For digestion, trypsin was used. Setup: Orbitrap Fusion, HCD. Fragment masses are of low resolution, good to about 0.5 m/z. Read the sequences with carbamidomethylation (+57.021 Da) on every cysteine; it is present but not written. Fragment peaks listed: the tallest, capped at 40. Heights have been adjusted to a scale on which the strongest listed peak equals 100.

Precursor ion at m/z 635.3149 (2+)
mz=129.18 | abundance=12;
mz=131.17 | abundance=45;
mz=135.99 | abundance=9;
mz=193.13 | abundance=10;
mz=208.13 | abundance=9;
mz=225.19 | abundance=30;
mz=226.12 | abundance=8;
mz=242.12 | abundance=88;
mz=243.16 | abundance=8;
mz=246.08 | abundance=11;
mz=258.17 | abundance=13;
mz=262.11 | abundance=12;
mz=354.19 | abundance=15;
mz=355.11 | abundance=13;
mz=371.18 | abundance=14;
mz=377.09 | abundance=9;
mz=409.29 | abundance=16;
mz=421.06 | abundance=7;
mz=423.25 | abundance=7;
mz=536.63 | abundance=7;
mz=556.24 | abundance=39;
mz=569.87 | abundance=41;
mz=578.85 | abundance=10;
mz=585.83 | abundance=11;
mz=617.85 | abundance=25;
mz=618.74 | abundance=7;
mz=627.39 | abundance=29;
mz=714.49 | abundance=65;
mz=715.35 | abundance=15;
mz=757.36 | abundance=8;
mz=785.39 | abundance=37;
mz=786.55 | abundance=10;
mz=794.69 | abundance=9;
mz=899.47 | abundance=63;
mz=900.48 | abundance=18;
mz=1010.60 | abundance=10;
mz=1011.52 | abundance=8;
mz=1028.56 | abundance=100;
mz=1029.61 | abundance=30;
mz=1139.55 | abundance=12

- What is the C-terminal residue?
  Arginine (R)

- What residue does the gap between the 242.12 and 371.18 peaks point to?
  Between the peaks lies a gap of 129.06, matching glutamate (E), for which the residue mass is 129.04.

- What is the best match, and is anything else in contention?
  LQENASAFFSR
Confidence: very strong, 99%

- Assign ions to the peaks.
  1028.56 is y9, 242.12 is b2, 714.49 is y6, 899.47 is y8, 569.87 is y10-H2O²⁺, 556.24 is y4 or b5, 785.39 is y7, 225.19 is b2-NH3, 1029.61 is y9 iso1, 627.39 is y5, 900.48 is y8 iso1, 409.29 is y3, 354.19 is b3-NH3, 715.35 is y6 iso1, 371.18 is b3, 1139.55 is y10-NH3, 262.11 is y2, 1010.60 is y9-H2O, 578.85 is y10²⁺, 786.55 is y7 iso1